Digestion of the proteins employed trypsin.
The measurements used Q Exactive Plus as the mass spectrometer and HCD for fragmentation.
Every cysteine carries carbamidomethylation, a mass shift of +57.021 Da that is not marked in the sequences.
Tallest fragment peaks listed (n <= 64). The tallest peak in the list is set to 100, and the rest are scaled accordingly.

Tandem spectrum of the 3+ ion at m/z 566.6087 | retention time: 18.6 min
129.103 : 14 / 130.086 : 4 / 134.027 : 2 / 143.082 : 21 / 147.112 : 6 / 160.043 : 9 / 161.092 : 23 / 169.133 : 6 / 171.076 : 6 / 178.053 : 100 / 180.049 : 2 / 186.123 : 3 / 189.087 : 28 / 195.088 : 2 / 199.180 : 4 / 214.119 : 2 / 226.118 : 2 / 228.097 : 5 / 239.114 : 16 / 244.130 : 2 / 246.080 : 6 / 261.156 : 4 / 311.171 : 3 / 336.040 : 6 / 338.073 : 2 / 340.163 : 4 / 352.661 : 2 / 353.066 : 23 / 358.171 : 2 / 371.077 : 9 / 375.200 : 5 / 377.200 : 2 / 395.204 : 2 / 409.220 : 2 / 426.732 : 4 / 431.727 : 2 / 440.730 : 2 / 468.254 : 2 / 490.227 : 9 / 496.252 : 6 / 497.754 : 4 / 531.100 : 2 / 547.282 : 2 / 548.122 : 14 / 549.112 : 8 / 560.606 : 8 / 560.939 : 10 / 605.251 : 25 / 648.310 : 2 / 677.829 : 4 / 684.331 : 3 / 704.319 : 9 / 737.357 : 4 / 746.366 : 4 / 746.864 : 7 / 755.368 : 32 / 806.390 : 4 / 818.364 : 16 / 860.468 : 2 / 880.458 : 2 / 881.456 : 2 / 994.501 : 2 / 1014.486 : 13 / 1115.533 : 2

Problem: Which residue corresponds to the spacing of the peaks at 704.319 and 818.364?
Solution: Taking the difference yields 114.045, in agreement with asparagine (N), residue mass 114.043.

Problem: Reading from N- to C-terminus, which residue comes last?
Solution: K, lysine.

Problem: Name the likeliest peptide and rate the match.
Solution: STGVTHTPVNVDDNNK
Estimated probability: 99%

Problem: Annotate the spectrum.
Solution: 129.103 -> y1-H2O; 130.086 -> y1-NH3; 147.112 -> y1; 161.092 -> a2; 171.076 -> b2-H2O; 186.123 -> VN-CO internal; 189.087 -> b2; 214.119 -> VN internal; 228.097 -> b3-H2O; 239.114 -> TH internal; 244.130 -> y2-NH3; 261.156 -> y2; 311.171 -> PVN internal; 340.163 -> THT internal; 352.661 -> y6++; 358.171 -> y3-NH3; 375.200 -> y3; 395.204 -> GVTH internal; 431.727 -> b9-H2O++; 440.730 -> b9++; 490.227 -> y4; 497.754 -> b10++; 547.282 -> b11++; 560.606 -> p-H2O+++; 560.939 -> p-NH3+++; 605.251 -> y5; 684.331 -> b7; 704.319 -> y6; 746.366 -> y14-H2O++; 746.864 -> y14-NH3++; 755.368 -> y14++; 818.364 -> y7; 880.458 -> b9; 994.501 -> b10; 1014.486 -> y9; 1115.533 -> y10

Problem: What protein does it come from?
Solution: Extracellular matrix protein A (ecmA, Q54YG2), residues 464 to 479; the same sequence is also encoded elsewhere (other genes: 1).

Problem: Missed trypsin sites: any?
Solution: No, none.

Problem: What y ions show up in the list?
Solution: y1, y2, y3, y4, y5, y6, y7, y9, y10 and y14.

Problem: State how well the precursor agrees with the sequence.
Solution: Error in ppm: +1.5 (calculated m/z 566.6078).